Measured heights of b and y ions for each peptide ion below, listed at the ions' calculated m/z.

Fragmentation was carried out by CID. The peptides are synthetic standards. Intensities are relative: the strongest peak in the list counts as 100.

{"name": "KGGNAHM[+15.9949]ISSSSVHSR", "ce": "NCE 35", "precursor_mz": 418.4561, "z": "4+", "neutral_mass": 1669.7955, "ms2": [[175.119,2,"y1"],[186.124,1,"b2"],[189.100,1,"b6 3+"],[195.775,1,"y5 3+"],[200.109,16,"y3 2+"],[214.616,1,"b5 2+"],[224.786,1,"y6 3+"],[238.111,1,"b7 3+"],[243.145,1,"b3"],[249.643,3,"y4 2+"],[253.796,1,"y7 3+"],[262.151,12,"y2"],[275.806,1,"b8 3+"],[282.807,7,"y8 3+"],[283.146,7,"b6 2+"],[293.159,3,"y5 2+"],[304.817,1,"b9 3+"],[333.827,1,"b10 3+"],[336.675,3,"y6 2+"],[356.663,14,"b7 2+"],[369.513,6,"y10 3+"],[380.191,6,"y7 2+"],[391.849,1,"b12 3+"],[399.210,37,"y3"],[413.205,1,"b8 2+"],[423.707,6,"y8 2+"],[424.872,1,"b13 3+"],[428.225,2,"b5"],[438.879,3,"y12 3+"],[456.721,2,"b9 2+"],[470.558,6,"b14 3+"],[476.893,2,"y13 3+"],[480.249,14,"y9 2+"],[495.900,7,"y14 3+"],[498.278,5,"y4"],[499.569,4,"b15 3+"],[500.237,4,"b10 2+"],[514.907,100,"y15 3+"],[543.753,1,"b11 2+"],[553.767,14,"y10 2+"],[565.284,6,"b6"],[585.310,5,"y5"],[587.269,8,"b12 2+"],[622.296,3,"y11 2+"],[636.804,3,"b13 2+"],[657.815,1,"y12 2+"],[672.342,3,"y6"],[705.333,1,"b14 2+"],[712.320,1,"b7"],[714.836,1,"y13 2+"],[743.347,1,"y14 2+"],[759.374,3,"y7"],[825.404,1,"b8"],[846.406,4,"y8"],[912.436,1,"b9"],[959.490,1,"y9"],[1106.526,1,"y10"]]}

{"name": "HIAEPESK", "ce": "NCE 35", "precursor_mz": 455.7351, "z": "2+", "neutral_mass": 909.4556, "ms2": [[147.113,4,"y1"],[226.119,2,"b4 2+"],[234.145,34,"y2"],[251.150,52,"b2"],[274.645,1,"b5 2+"],[295.145,1,"y5 2+"],[322.187,7,"b3"],[330.664,9,"y6 2+"],[339.166,6,"b6 2+"],[363.187,12,"y3"],[382.682,2,"b7 2+"],[387.206,6,"y7 2+"],[451.230,3,"b4"],[460.240,7,"y4"],[548.283,5,"b5"],[589.283,12,"y5"],[660.320,100,"y6"],[677.325,45,"b6"],[764.357,11,"b7"],[773.404,14,"y7"]]}

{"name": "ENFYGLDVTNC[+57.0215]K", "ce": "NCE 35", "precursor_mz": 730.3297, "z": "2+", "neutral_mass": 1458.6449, "ms2": [[244.093,5,"b2"],[307.143,14,"y2"],[391.161,14,"b3"],[421.186,25,"y3"],[425.210,1,"y7 2+"],[453.721,1,"y8 2+"],[522.234,60,"y4"],[535.253,9,"y9 2+"],[554.225,8,"b4"],[608.787,17,"y10 2+"],[611.246,3,"b5"],[621.302,27,"y5"],[665.808,3,"y11 2+"],[724.330,1,"b6"],[736.329,27,"y6"],[839.357,6,"b7"],[849.413,20,"y7"],[906.435,100,"y8"],[938.425,10,"b8"],[1039.473,8,"b9"],[1069.498,47,"y9"],[1153.516,3,"b10"],[1216.567,19,"y10"],[1313.547,3,"b11"],[1330.610,1,"y11"]]}

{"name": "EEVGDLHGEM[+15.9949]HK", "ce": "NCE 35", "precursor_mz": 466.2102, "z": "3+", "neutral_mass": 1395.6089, "ms2": [[147.113,1,"y1"],[216.107,1,"y3 2+"],[259.092,2,"b2"],[280.628,1,"y4 2+"],[284.172,1,"y2"],[309.139,3,"y5 2+"],[358.161,1,"b3"],[377.669,5,"y6 2+"],[390.680,1,"b7 2+"],[415.182,1,"b4"],[419.190,1,"b8 2+"],[431.207,1,"y3"],[434.211,60,"y7 2+"],[530.209,4,"b5"],[557.229,1,"b10 2+"],[569.769,100,"y10 2+"],[617.271,3,"y5"],[625.759,3,"b11 2+"],[643.293,1,"b6"],[754.330,1,"y6"],[780.352,1,"b7"],[837.374,1,"b8"],[867.414,1,"y7"],[966.416,1,"b9"],[1039.463,1,"y9"]]}

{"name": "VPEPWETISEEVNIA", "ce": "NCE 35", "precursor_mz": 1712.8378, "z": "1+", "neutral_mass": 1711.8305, "ms2": [[609.303,7,"b5"],[738.346,4,"b6"],[761.368,1,"y7"],[839.393,3,"b7"],[952.477,14,"b8"],[975.499,1,"y9"],[1039.510,3,"b9"],[1168.552,11,"b10"],[1290.621,1,"y11"],[1297.595,36,"b11"],[1387.674,6,"y12"],[1396.663,32,"b12"],[1510.706,22,"b13"],[1516.717,1,"y13"],[1613.769,3,"y14"],[1623.790,100,"b14"]]}

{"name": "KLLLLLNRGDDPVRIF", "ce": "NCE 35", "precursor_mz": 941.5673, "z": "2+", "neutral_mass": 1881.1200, "ms2": [[279.170,1,"y2"],[355.270,1,"b3"],[435.271,1,"y3"],[468.354,1,"b4"],[511.348,1,"b9 2+"],[534.340,1,"y4"],[568.861,1,"b10 2+"],[581.438,1,"b5"],[626.375,1,"b11 2+"],[631.393,100,"y5"],[651.352,1,"y11 2+"],[674.901,1,"b12 2+"],[694.523,1,"b6"],[724.435,1,"b13 2+"],[746.420,15,"y6"],[764.436,1,"y13 2+"],[802.486,5,"b14 2+"],[808.565,1,"b7"],[820.978,1,"y14 2+"],[859.028,12,"b15 2+"],[861.446,1,"y7"],[877.520,1,"y15 2+"],[918.468,3,"y8"],[964.667,2,"b8"],[1021.688,1,"b9"],[1074.569,1,"y9"],[1136.715,25,"b10"],[1188.612,1,"y10"],[1251.742,91,"b11"],[1301.696,1,"y11"],[1348.795,1,"b12"],[1414.780,1,"y12"],[1447.863,1,"b13"],[1527.864,1,"y13"]]}

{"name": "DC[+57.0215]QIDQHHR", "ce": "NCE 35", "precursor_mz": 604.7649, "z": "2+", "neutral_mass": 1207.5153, "ms2": [[175.119,4,"y1"],[276.065,16,"b2"],[312.178,19,"y2"],[403.207,4,"y6 2+"],[404.123,19,"b3"],[449.180,25,"b7 2+"],[449.237,25,"y3"],[467.236,5,"y7 2+"],[517.208,23,"b4"],[547.251,100,"y8 2+"],[577.295,50,"y4"],[632.234,17,"b5"],[692.322,45,"y5"],[760.293,12,"b6"],[805.406,15,"y6"],[897.352,10,"b7"],[933.465,12,"y7"],[1034.411,26,"b8"]]}

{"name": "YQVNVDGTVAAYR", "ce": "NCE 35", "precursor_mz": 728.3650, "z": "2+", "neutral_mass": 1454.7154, "ms2": [[292.129,39,"b2"],[338.182,11,"y2"],[340.690,1,"y6 2+"],[369.201,1,"y7 2+"],[391.198,16,"b3"],[409.219,14,"y3"],[476.248,1,"y9 2+"],[480.257,26,"y4"],[505.241,9,"b4"],[533.270,1,"y10 2+"],[579.325,12,"y5"],[582.804,3,"y11 2+"],[604.309,31,"b5"],[646.833,4,"y12 2+"],[680.373,5,"y6"],[719.336,37,"b6"],[737.394,32,"y7"],[776.357,2,"b7"],[852.421,100,"y8"],[877.405,4,"b8"],[951.489,23,"y9"],[976.473,7,"b9"],[1047.510,7,"b10"],[1065.532,60,"y10"],[1118.548,5,"b11"],[1164.601,72,"y11"],[1281.611,3,"b12"],[1292.659,1,"y12"]]}

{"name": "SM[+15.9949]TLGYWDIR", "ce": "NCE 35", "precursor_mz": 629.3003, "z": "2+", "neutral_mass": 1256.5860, "ms2": [[175.119,1,"y1"],[235.075,18,"b2"],[288.203,28,"y2"],[336.122,15,"b3"],[376.690,1,"y5 2+"],[403.230,19,"y3"],[405.201,3,"y6 2+"],[449.206,15,"b4"],[506.228,5,"b5"],[512.267,2,"y8 2+"],[589.309,36,"y4"],[669.291,11,"b6"],[752.373,17,"y5"],[809.394,100,"y6"],[855.371,7,"b7"],[922.478,27,"y7"],[970.398,15,"b8"],[1023.526,51,"y8"],[1083.482,6,"b9"],[1170.561,1,"y9"]]}